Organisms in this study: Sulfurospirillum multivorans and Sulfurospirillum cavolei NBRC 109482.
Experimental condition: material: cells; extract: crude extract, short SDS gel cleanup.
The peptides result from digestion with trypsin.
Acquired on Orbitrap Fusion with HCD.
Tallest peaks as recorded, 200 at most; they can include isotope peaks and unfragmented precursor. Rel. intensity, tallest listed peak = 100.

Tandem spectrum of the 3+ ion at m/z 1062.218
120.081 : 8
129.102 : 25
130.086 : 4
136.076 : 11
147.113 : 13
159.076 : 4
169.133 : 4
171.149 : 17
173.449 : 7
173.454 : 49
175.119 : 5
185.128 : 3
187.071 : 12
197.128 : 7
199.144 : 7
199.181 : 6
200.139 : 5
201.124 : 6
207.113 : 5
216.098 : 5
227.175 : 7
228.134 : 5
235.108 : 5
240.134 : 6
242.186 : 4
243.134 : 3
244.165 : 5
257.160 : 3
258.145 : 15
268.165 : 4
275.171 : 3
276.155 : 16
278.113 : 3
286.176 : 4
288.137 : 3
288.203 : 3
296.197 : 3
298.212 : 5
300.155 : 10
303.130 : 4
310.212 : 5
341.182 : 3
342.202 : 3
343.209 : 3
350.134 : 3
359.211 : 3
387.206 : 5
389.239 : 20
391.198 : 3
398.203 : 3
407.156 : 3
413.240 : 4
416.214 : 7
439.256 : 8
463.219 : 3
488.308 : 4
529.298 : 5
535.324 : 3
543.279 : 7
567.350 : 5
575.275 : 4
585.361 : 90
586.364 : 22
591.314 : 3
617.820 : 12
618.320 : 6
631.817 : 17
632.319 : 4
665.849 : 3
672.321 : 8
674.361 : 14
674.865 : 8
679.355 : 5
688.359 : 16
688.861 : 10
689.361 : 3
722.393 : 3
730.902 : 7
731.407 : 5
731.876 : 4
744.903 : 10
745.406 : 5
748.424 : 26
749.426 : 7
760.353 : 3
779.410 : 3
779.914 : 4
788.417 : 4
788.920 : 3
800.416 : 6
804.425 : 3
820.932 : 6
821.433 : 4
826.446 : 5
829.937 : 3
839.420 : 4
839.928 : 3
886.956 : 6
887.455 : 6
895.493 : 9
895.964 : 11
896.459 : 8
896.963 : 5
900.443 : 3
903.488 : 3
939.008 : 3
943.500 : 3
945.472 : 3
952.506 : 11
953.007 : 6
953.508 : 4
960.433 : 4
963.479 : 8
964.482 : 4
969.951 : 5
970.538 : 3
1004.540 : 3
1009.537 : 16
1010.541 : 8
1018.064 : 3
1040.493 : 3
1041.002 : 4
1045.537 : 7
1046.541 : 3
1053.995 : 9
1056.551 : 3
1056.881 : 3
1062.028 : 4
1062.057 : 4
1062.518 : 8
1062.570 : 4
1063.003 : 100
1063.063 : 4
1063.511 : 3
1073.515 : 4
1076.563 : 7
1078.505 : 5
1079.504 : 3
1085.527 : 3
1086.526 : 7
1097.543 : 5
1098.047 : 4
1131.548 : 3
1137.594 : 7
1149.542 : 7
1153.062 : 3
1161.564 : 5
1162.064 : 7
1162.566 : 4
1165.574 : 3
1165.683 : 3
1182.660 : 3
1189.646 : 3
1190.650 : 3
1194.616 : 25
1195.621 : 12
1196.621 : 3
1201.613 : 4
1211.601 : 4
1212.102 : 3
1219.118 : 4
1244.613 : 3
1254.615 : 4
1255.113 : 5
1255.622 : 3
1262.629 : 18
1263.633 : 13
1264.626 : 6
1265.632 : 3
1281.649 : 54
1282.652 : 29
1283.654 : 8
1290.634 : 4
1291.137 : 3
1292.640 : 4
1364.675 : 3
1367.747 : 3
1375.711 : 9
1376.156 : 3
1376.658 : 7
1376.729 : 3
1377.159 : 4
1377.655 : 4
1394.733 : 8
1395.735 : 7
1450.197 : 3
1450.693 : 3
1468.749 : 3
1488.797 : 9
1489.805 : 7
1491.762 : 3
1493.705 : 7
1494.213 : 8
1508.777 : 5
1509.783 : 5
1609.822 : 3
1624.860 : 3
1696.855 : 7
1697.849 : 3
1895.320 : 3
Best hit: DALKDEKYDAILLSTNISGQNFYPVIEK [99%]
Modified residues: none
Molecular formula: C144H226N34O47
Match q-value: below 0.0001
Ion assignments: 147.113 -> y1, 276.155 -> y2, 389.239 -> y3, 488.308 -> y4, 585.361 -> y5, 748.424 -> y6, 895.493 -> y7, 1009.537 -> y8, 1137.594 -> y9, 1194.616 -> y10, 1281.649 -> y11, 1394.733 -> y12, 1508.777 -> y13, 1609.822 -> y14, 1696.855 -> y15, 187.071 -> b2, 300.155 -> b3, 543.279 -> b5, 672.321 -> b6, 800.416 -> b7, 963.479 -> b8, 1078.505 -> b9, 1149.542 -> b10, 575.275 -> b10++, 1262.629 -> b11, 631.817 -> b11++, 1375.711 -> b12, 688.359 -> b12++, 1488.797 -> b13, 744.903 -> b13++, 788.417 -> b14++, 895.964 -> b16++, 952.506 -> b17++, 1219.118 -> b22++, 129.102 -> y1-H2O, 130.086 -> y1-NH3, 258.145 -> y2-H2O, 567.350 -> y5-H2O, 945.472 -> b8-H2O, 1244.613 -> b11-H2O, 679.355 -> b12-H2O++, 779.410 -> b14-H2O++, 829.937 -> b15-H2O++, 886.956 -> b16-H2O++, 943.500 -> b17-H2O++, 159.076 -> a2, 1056.551 -> parent-NH3+++, 169.133 -> internal PV-CO, 185.128 -> internal AL, 197.128 -> internal PV, 199.181 -> internal IL-CO, 200.139 -> internal NI-CO, 201.124 -> internal LS, 216.098 -> internal TN, 227.175 -> internal IL, 228.134 -> internal NI, 242.186 -> internal LK, 243.134 -> internal IE, 298.212 -> internal AIL, 303.130 -> internal STN, 310.212 -> internal PVI, 342.202 -> internal VIE, 350.134 -> internal YDA, 413.240 -> internal DAIL, 416.214 -> internal LSTN, 439.256 -> internal PVIE, 463.219 -> internal YDAI, 120.081 -> immonium F, 136.076 -> immonium Y, 586.364 -> y5 iso1, 632.319 -> b11++ iso1, 688.861 -> b12++ iso1, 689.361 -> b12++ iso2, 745.406 -> b13++ iso1, 749.426 -> y6 iso1, 779.914 -> b14-H2O++ iso1, 788.920 -> b14++ iso1, 887.455 -> b16-H2O++ iso1, 896.459 -> b16++ iso1, 896.963 -> b16++ iso2, 953.007 -> b17++ iso1, 953.508 -> b17++ iso2, 964.482 -> b8 iso1, 1010.541 -> y8 iso1, 1056.881 -> parent-NH3+++ iso1, 1079.504 -> b9 iso1, 1195.621 -> y10 iso1, 1196.621 -> y10 iso2, 1263.633 -> b11 iso1, 1264.626 -> b11 iso2, 1265.632 -> b11 iso3, 1282.652 -> y11 iso1, 1283.654 -> y11 iso2, 1395.735 -> y12 iso1, 1489.805 -> b13 iso1, 1509.783 -> y13 iso1, 1697.849 -> y15 iso1
Another precursor seems to contribute: MVGVINAASDPEEIQILVPK (2+), giving 244.165 -> y2, 288.137 -> b3, 387.206 -> b4, 1165.683 -> y10, 1367.747 -> y12